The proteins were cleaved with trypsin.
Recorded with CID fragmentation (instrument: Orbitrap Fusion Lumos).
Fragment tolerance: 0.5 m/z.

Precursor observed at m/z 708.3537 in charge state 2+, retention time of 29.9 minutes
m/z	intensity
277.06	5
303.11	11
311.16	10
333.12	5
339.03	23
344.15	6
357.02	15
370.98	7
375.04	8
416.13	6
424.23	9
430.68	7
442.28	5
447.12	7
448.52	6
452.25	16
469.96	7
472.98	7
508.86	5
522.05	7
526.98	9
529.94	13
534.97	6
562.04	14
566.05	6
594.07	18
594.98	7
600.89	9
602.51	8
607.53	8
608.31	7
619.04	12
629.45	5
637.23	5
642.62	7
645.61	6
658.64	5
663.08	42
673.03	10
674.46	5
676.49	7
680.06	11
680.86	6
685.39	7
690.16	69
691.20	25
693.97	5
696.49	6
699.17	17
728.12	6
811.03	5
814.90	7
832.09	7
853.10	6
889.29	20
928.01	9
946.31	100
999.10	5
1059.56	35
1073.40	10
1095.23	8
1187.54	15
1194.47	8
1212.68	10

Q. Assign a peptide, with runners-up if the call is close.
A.
1) EVGAIGGEEDGVVGK	confident

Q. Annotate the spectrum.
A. 303.11: y3+; 339.03: b4-H2O+; 357.02: b4+; 452.25: b5-H2O+; 594.07: y13++; 699.17: precursor-H2O++; 889.29: y9+; 946.31: y10+; 1059.56: y11+; 1187.54: y13+; 1194.47: b13-H2O+